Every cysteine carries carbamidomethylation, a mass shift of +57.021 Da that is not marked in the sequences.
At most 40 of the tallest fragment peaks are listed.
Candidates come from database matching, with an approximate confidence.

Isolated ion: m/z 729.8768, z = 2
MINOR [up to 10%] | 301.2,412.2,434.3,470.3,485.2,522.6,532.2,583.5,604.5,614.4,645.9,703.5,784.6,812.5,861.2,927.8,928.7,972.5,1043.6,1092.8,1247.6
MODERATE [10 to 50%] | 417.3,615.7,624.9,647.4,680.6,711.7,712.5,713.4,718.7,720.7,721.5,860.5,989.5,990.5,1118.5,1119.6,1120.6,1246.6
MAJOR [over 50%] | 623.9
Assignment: VIKEENVDDIER - 99%
Mods: none | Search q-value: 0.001 | Neutral mass: 1457.739 Da | Order taken from the database: I10-R12
Interpreted peaks:
  417.3 y3
  470.3 b4
  532.2 y4
  623.9 y10++
  647.4 y5
  680.6 y11++
  713.4 b6
  812.5 b7
  860.5 y7
  972.5 y8-NH3
  989.5 y8
  1118.5 y9
  1119.6 y9 M+1
  1246.6 y10
  1247.6 y10 M+1

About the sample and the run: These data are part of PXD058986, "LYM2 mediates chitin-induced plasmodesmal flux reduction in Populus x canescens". organism=Populus tremula x Populus alba. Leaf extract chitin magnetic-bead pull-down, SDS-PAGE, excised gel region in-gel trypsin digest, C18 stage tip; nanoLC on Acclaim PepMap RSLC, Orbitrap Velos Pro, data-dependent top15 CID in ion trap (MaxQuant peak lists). Conditions of this sample: strain: INRA 717-1B4; material: leaf; extract: chitin bead affinity pull-down, SDS-PAGE gel slice in-gel tryptic digest. Digestion of the proteins employed trypsin. Instrument: LTQ Orbitrap Velos. The fragment scans are low resolution (about ±0.5 m/z).